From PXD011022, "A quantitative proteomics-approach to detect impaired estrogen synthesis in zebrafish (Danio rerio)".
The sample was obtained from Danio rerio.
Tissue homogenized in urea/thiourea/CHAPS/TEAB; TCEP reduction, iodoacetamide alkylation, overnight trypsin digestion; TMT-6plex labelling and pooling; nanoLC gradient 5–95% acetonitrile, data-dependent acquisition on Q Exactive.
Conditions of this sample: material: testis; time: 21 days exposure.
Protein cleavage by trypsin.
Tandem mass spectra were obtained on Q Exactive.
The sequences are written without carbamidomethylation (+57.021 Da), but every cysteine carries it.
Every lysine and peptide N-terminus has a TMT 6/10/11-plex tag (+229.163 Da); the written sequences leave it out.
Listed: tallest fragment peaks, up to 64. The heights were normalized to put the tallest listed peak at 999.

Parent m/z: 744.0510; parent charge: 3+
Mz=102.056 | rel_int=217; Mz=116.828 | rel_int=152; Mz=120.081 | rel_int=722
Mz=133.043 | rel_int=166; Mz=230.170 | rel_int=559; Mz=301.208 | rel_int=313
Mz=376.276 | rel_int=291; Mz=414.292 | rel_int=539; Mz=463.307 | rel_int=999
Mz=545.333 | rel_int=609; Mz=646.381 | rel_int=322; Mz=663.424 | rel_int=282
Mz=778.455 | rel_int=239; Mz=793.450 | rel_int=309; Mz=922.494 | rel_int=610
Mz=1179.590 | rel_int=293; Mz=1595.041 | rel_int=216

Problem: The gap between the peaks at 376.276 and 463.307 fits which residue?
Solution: A residue mass of 87.032, that of serine (S), matches the observed gap of 87.031.

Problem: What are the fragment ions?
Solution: 463.307 y2, 120.081 imm. F, 922.494 b6, 545.333 b3, 230.170 cleaved tag, 414.292 b2, 646.381 b4, 301.208 b1, 793.450 b5, 1179.590 b9, 376.276 y1, 663.424 y4, 778.455 y5, 102.056 imm. E, 133.043 imm. C(cam)

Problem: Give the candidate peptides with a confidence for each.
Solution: AIMTFEEAGLCDSLSK (confident)

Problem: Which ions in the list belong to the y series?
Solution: y1, y2, y4 and y5.

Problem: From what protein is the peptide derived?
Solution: Probable ATP-dependent RNA helicase DDX4 isoform X1 (ddx4, A0AC58GIH0), residues 355 to 370.

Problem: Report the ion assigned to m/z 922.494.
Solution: The signal at m/z 922.494 corresponds to b6, namely the first 6 residues (AIMTFE), charge 1+.